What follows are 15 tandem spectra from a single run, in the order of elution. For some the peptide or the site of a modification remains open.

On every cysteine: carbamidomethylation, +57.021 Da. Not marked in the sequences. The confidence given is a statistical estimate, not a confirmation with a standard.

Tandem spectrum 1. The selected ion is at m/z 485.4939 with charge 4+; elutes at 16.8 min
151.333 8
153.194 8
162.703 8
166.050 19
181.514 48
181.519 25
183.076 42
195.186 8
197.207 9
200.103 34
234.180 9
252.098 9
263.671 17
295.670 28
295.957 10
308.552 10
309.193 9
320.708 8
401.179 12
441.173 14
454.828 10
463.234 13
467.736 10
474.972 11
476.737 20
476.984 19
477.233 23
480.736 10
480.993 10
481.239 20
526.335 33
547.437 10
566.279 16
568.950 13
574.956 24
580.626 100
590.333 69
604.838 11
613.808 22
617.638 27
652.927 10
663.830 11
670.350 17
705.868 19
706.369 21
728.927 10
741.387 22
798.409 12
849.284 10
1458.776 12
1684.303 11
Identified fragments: y5 590.333, y5^2+ 295.670, y10^2+ 613.808, y11^2+ 670.350, y12^2+ 705.868, y13^2+ 741.387, y14^2+ 798.409, y16^3+ 580.626, y17^4+ 467.736, b2 200.103, y5-CH4SO 526.335, y5-CH4SO^2+ 263.671, b2-NH3 183.076, b5-NH3 441.173, b10-NH3^2+ 477.233, precursor-H2O^4+ 480.993, precursor-NH3^4+ 481.239, y12^2+ M+1 706.369
Shortlist:
- AQGSNAAIKESYEPM[+15.9949]KAK (highly likely)
Share of listed intensity explained: 54%
Bond coverage: 8 of 17
Taxon: Chlamydomonas reinhardtii
Observed mass: 1937.946 Da

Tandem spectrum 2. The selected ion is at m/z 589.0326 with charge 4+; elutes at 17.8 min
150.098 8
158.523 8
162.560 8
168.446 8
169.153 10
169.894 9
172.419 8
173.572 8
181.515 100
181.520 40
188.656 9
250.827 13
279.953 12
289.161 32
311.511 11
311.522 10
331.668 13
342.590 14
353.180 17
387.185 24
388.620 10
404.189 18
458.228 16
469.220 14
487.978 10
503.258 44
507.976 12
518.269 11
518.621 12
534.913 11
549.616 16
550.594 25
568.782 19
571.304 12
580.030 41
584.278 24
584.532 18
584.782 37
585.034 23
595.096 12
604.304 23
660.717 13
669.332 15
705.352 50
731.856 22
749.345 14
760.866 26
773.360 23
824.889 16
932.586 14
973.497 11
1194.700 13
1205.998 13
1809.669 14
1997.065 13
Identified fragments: y2 289.161, y3 404.189, y4 503.258, y5 604.304, y6 705.352, y6^2+ 353.180, b7 773.360, b7^2+ 387.185, b13^2+ 731.856, b15^2+ 824.889, precursor-H2O^4+ 584.532, precursor-NH3^4+ 584.782, precursor-NH3^4+ M+1 585.034
Shortlist:
- CKAEVGQVVKTDM[+15.9949]GETTVDNR (highly likely)
Share of listed intensity explained: 34%
Bond coverage: 7 of 20
Observed mass: 2352.101 Da

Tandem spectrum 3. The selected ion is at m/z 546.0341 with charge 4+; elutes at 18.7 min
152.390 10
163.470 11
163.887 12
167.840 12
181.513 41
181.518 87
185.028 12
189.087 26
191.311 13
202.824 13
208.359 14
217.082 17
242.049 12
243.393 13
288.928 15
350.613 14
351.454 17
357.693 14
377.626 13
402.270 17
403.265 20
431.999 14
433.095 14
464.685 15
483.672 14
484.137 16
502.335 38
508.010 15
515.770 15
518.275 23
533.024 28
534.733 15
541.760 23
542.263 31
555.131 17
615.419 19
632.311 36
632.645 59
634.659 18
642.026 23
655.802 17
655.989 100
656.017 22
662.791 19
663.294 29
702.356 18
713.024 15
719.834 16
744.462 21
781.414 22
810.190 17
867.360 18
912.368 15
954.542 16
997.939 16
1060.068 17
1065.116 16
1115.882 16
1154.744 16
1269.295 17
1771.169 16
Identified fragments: y3 403.265, y4 502.335, y5 615.419, y6 744.462, y17^3+ 656.017, b8 867.360, b12^2+ 662.791, b12^2+ M+1 663.294
Shortlist:
- SQEHDNGVKAEEIELVKQK (highly likely)
Share of listed intensity explained: 14%
Bond coverage: 7 of 18
Taxon: Chlamydomonas reinhardtii
Observed mass: 2180.107 Da

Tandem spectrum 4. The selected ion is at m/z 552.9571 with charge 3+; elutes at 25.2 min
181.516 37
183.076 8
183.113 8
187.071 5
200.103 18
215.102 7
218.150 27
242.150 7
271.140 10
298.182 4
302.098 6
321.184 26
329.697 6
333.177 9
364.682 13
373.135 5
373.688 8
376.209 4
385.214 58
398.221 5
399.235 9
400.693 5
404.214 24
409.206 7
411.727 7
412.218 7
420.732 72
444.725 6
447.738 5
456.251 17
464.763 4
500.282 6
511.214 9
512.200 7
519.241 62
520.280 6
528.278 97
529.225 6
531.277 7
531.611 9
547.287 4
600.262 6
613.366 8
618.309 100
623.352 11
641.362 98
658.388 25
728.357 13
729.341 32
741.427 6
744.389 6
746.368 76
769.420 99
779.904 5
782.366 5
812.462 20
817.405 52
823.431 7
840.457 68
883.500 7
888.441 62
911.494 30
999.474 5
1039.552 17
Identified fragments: y2 218.150, y3 333.177, y4 404.214, y5 519.241, y6 618.309, y7 746.368, y7^2+ 373.688, y8 817.405, y8^2+ 409.206, y9 888.441, y9^2+ 444.725, b3 399.235, b4 528.278, b5 641.362, b5^2+ 321.184, b6 769.420, b6^2+ 385.214, b7 840.457, b7^2+ 420.732, b8 911.494, b8^2+ 456.251, b9 1039.552, b9^2+ 520.280, y7-H2O 728.357, y7-NH3 729.341, y7-H2O^2+ 364.682, y8-NH3^2+ 400.693, y10-NH3 999.474, b5-H2O 623.352, b6-H2O^2+ 376.209, b7-NH3 823.431, b7-H2O^2+ 411.727, b7-NH3^2+ 412.218, b8-NH3^2+ 447.738, a4 500.282, a5 613.366, a6 741.427, a7 812.462, a8 883.500, int DA 187.071, int QA 200.103, int VD 215.102, int LQ 242.150, int QAA 271.140, int DAD 302.098, int DADA 373.135
Shortlist:
- RLEELQAAQVDADAK (almost certain)
Share of listed intensity explained: 89%
Bond coverage: 11 of 14
Taxon: Chlamydomonas reinhardtii
Observed mass: 1655.849 Da

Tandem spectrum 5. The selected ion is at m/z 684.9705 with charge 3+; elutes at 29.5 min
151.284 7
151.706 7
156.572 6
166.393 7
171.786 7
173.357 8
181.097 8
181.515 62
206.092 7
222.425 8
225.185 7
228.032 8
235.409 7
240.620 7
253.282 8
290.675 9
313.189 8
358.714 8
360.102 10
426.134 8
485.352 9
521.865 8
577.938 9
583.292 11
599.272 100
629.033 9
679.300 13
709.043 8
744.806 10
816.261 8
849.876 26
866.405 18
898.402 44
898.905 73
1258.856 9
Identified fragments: y4 583.292, y11^2+ 744.806, y13^2+ 849.876, y14^2+ 898.402, y14^3+ 599.272, y14-CH4SO^2+ 866.405, precursor-NH3^3+ 679.300, y14^2+ M+1 898.905
Shortlist:
- GAEPPLNEEDRM[+15.9949]DYLCK (highly likely)
Share of listed intensity explained: 52%
Bond coverage: 4 of 16
Taxon: Chlamydomonas reinhardtii
Observed mass: 2051.890 Da

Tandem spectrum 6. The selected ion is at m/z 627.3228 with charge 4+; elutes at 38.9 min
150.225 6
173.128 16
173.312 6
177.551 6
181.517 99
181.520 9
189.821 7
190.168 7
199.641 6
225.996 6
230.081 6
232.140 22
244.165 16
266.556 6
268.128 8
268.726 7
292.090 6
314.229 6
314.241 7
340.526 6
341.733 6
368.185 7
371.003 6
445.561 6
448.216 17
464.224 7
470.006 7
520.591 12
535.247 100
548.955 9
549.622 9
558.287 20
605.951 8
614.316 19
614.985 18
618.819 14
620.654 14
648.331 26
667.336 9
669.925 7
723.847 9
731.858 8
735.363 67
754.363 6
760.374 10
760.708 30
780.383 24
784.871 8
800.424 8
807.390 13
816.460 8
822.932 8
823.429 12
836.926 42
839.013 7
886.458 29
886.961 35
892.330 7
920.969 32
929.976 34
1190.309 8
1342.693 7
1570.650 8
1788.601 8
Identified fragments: y2 232.140, y4 448.216, y5 535.247, y5^2+ 268.128, y6 648.331, y7 735.363, y7^2+ 368.185, y20^3+ 760.374, b11^2+ 667.336, b12^2+ 731.858, b13^2+ 780.383, b13^3+ 520.591, b14^2+ 836.926, b14^3+ 558.287, b15^2+ 886.458, b16^2+ 929.976, b16-H2O^2+ 920.969, b15^2+ M+1 886.961
Shortlist:
- VKWLDHGPERDEPLVSISTDGR (highly likely)
Share of listed intensity explained: 50%
Bond coverage: 10 of 21
Taxon: Chlamydomonas reinhardtii
Observed mass: 2505.262 Da

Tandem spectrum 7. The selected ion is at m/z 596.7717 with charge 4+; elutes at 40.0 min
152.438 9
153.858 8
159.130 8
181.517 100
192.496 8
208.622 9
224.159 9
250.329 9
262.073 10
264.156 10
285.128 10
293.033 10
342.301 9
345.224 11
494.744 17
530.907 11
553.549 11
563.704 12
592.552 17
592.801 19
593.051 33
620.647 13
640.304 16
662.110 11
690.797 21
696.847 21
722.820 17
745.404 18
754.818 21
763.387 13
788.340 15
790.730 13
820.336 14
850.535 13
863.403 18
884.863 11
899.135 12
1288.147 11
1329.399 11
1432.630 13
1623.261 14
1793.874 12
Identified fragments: y3 345.224, y9^2+ 494.744, y13^2+ 754.818, y14^2+ 820.336, b7 745.404, y13-CH4SO^2+ 722.820, y14-CH4SO^2+ 788.340, y15-H2O^2+ 884.863
Shortlist:
- KPPGFAFMEM[+15.9949]EDDRDAADAVR (highly likely)
Share of listed intensity explained: 19%
Bond coverage: 4 of 20
Taxon: Chlamydomonas reinhardtii
Observed mass: 2383.058 Da

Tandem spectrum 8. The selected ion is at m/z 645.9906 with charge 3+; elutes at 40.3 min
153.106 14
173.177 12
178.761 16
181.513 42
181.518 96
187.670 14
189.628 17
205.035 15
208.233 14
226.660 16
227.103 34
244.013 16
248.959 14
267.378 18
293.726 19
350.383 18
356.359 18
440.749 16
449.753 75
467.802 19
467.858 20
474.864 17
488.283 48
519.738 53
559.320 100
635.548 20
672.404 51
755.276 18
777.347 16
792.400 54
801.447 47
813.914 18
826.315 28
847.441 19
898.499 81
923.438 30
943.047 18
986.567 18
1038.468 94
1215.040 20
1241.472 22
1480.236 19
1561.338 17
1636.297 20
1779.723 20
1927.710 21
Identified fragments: y4 488.283, y5 559.320, y6 672.404, y7 801.447, y8 898.499, y8^2+ 449.753, b8 792.400, b9 923.438, b10 1038.468, b10^2+ 519.738, y8-H2O^2+ 440.749, int PE 227.103
Shortlist:
- VIAHQGDAMDPELAAIER (highly likely)
Share of listed intensity explained: 49%
Bond coverage: 7 of 17
Taxon: Chlamydomonas reinhardtii
Observed mass: 1934.950 Da

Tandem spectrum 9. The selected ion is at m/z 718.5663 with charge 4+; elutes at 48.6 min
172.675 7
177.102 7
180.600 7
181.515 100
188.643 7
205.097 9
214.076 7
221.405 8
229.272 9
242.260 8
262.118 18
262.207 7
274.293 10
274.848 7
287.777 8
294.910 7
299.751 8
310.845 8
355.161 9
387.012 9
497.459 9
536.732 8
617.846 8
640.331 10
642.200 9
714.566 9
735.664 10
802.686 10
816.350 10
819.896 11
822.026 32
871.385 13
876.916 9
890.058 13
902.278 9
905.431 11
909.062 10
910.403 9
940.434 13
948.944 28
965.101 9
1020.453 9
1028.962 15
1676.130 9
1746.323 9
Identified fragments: y10^2+ 640.331, y13^2+ 819.896, y14^2+ 876.916, y15^2+ 905.431, y16^2+ 948.944, y17^2+ 1028.962, y20^3+ 802.686, b2 205.097, b3 262.118, y16-NH3^2+ 940.434, y17-NH3^2+ 1020.453, a2 177.102
Shortlist:
- FGGFGSDFCSGNTEESWKDRGEFVR (highly likely)
Share of listed intensity explained: 27%
Bond coverage: 9 of 24
Observed mass: 2870.236 Da

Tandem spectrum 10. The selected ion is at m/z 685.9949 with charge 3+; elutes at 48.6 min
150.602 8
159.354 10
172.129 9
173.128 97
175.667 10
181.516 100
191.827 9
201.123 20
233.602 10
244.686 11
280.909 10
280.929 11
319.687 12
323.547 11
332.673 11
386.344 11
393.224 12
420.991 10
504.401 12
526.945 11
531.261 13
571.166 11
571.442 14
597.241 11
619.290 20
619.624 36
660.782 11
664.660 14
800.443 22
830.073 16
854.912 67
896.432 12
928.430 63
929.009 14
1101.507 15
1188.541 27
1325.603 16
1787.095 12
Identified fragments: y9 1101.507, y10 1188.541, y11 1325.603, y15^2+ 854.912, y16^2+ 928.430, y16^3+ 619.290, b2 201.123, y16-CH4SO^2+ 896.432, a2 173.128, precursor-CH4SO^3+ 664.660, y16^3+ M+1 619.624
Shortlist:
- SLM[+15.9949]GLNVHSASDEYLEFK (highly likely)
Share of listed intensity explained: 49%
Bond coverage: 5 of 17
Taxon: Chlamydomonas reinhardtii
Observed mass: 2054.963 Da

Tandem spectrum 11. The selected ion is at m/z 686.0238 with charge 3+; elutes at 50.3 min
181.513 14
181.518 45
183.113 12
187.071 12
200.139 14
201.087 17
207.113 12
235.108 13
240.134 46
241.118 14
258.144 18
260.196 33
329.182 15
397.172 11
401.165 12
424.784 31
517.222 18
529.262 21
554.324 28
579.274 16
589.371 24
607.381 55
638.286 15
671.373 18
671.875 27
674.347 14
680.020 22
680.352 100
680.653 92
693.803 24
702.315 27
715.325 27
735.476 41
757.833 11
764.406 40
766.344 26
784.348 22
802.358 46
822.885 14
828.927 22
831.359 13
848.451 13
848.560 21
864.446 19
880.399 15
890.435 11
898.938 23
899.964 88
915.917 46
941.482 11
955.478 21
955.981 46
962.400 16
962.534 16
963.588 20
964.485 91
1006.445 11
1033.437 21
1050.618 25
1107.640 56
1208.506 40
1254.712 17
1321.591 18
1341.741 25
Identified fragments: y2 260.196, y5 607.381, y6 735.476, y7 848.560, y7^2+ 424.784, y8 963.588, y9 1050.618, y10 1107.640, y10^2+ 554.324, y11 1254.712, y12 1341.741, y12^2+ 671.373, y14^2+ 764.406, y15^2+ 828.927, y16^2+ 864.446, y17^2+ 899.964, y18^2+ 964.485, b2 258.144, b3 329.182, b5 529.262, b7 715.325, b8 802.358, b10 1006.445, b12 1208.506, b13 1321.591, b17^2+ 898.938, b18^2+ 955.478, y5-H2O 589.371, b2-H2O 240.134, b2-NH3 241.118, b8-H2O 784.348, precursor-H2O^3+ 680.020, precursor-NH3^3+ 680.352, int EG 187.071, int EA 201.087, int SF-CO 207.113, int SF 235.108, int EAAE 401.165, y12^2+ M+1 671.875, b18^2+ M+1 955.981
Shortlist:
- KEAAEGESFGSDLKSFLIK (almost certain)
Share of listed intensity explained: 71%
Bond coverage: 15 of 18
Taxon: Chlamydomonas reinhardtii
Observed mass: 2055.050 Da

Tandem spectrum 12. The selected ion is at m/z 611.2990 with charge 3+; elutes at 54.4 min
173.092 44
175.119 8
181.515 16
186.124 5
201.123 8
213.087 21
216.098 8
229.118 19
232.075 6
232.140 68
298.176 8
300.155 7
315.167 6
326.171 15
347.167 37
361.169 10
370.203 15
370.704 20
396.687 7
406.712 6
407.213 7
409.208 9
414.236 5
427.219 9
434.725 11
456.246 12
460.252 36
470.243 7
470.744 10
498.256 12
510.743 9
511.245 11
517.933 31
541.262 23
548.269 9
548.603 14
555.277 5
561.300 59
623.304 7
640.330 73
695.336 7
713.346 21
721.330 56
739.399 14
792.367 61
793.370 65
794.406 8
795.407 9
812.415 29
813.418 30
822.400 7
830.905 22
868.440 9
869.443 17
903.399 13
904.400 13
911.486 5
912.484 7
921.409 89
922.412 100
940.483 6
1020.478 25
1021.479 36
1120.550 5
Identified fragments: y1 175.119, y2 232.140, y3 347.167, y4 460.252, y5 561.300, y6 721.330, y6^2+ 361.169, y7 792.367, y7^2+ 396.687, y8 921.409, y9 1020.478, y9^2+ 510.743, b2 173.092, b5 498.256, b7 713.346, b8 812.415, b9 911.486, y8-H2O 903.399, b7-H2O 695.336, b8-H2O 794.406, int DI-CO 201.123, int PD 213.087, int TN 216.098, int DI 229.118, int AC 232.075, int VEA 300.155, int TNV 315.167, int PDI 326.171, int TNVV 414.236, int PDIT 427.219, int PDITN 541.262, int PDITNV 640.330, y9^2+ M+1 511.245, b8 M+1 813.418, y8-H2O M+1 904.400, y8 M+1 922.412
Shortlist:
- TAPDITNVVEACTLDGR (almost certain)
Share of listed intensity explained: 71%
Bond coverage: 12 of 16
Observed mass: 1830.875 Da

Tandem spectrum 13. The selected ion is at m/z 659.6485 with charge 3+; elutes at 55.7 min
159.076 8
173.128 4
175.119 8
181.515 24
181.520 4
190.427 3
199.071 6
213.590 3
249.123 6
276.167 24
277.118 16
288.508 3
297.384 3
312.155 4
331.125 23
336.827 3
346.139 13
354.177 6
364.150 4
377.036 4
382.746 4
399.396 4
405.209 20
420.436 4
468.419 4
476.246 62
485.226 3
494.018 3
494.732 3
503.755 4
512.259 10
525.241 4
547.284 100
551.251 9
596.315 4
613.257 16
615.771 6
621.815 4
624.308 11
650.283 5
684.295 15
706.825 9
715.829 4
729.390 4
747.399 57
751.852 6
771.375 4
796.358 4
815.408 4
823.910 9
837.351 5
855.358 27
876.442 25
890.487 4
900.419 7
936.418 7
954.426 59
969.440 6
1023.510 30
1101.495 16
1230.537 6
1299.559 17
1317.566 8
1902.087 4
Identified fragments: y1 175.119, y2 276.167, y3 405.209, y4 476.246, y5 547.284, y7 747.399, y8 876.442, y9 1023.510, y9^2+ 512.259, y18^2+ 823.910, b2 159.076, b4 331.125, b8 613.257, b9 684.295, b12 855.358, b13 954.426, b14 1101.495, b15 1230.537, b16 1317.566, y7-H2O 729.390, b12-H2O 837.351, b13-H2O 936.418, b16-H2O 1299.559, int FE-CO 249.123, int FE 277.118, int FES-H2O 346.139, int PGGAA 354.177, int FES 364.150
Shortlist:
- SAGDPGGAAGGGVFESLAAETR (almost certain)
Share of listed intensity explained: 76%
Bond coverage: 14 of 21
Taxon: Chlamydomonas reinhardtii
Observed mass: 1975.924 Da

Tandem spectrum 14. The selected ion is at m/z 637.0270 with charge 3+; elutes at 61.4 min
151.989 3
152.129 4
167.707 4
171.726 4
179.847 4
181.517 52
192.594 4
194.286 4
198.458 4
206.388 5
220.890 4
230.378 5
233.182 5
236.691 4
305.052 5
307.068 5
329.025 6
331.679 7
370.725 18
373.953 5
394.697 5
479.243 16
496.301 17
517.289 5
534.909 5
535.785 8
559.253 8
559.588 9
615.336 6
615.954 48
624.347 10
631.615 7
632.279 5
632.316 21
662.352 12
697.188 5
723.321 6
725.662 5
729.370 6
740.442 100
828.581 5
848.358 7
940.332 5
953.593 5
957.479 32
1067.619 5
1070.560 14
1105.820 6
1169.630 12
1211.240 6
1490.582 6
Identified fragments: y6 740.442, y6^2+ 370.725, y9 1067.619, b5 517.289, b6 632.316, b7 729.370, b9 957.479, b9^2+ 479.243, b10 1070.560, b10^2+ 535.785, b11 1169.630
Shortlist:
- ARAFADPIDLVPLQQVR (highly likely)
Share of listed intensity explained: 42%
Bond coverage: 7 of 16
Taxon: Chlamydomonas reinhardtii
Observed mass: 1908.059 Da

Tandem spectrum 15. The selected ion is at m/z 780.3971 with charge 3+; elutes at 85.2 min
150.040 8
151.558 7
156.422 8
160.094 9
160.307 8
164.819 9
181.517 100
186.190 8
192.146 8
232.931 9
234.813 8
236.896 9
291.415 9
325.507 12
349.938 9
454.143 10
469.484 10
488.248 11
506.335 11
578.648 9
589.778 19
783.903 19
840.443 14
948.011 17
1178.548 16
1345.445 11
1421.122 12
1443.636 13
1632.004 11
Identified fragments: y10 1178.548, y10^2+ 589.778, y13^2+ 783.903, y14^2+ 840.443
Shortlist:
- GIDCLTLFLKPPSMDVFETR (about even)
Observed mass: 2338.169 Da

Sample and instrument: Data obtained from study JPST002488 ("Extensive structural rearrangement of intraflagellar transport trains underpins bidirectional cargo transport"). Biological source: Chlamydomonas reinhardtii. Experimental condition: strain: CC-4422 (dhc1b-3, mt+); genotype: dhc1b-3 temperature-sensitive dynein-2 heavy chain mutant; material: cilia; treatment: 34 °C for 10 hours, in situ DSSO cross-linking; medium: Tris-acetate-phosphate (TAP); extract: DSSO cross-linked peptides, size exclusion chromatography fraction; fraction: SEC C4. Digestion protease: trypsin. These spectra were measured on Orbitrap Eclipse.